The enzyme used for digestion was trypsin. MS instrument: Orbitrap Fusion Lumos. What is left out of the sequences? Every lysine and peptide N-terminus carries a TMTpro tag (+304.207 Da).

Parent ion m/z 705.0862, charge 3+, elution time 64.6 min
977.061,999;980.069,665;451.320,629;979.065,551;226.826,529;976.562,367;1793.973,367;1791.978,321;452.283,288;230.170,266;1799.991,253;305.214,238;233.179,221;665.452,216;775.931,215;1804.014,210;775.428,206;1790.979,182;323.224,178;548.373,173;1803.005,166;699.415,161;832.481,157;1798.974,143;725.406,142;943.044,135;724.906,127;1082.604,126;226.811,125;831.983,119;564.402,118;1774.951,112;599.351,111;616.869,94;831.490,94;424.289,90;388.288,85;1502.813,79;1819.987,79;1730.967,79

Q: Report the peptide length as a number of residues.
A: Peptide length = 10 residues.

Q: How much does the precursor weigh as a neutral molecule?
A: In daltons, 2112.237, from (m/z − 1.00728) × 3.

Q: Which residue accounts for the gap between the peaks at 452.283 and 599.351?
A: The gap amounts to 147.068; the matching residue is phenylalanine (F) at residue mass 147.068.

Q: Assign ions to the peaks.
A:
451.320: y1
564.402: y2
665.452: y3
1082.604: y7
831.490: y9++
452.283: b1
599.351: b2
616.869: b5++
724.906: b7++
775.428: b8++
424.289: a1
699.415: precursor-NH3+++
305.214: intact tag
725.406: b7++ M+1
775.931: b8++ M+1

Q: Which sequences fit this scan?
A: FFKSNSETIK (0.99)

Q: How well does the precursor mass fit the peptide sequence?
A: We calculate m/z 705.0873, so the error is -1.6 ppm.

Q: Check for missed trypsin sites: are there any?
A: 1, after K3.

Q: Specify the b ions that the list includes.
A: b1, b2, b5, b7 and b8.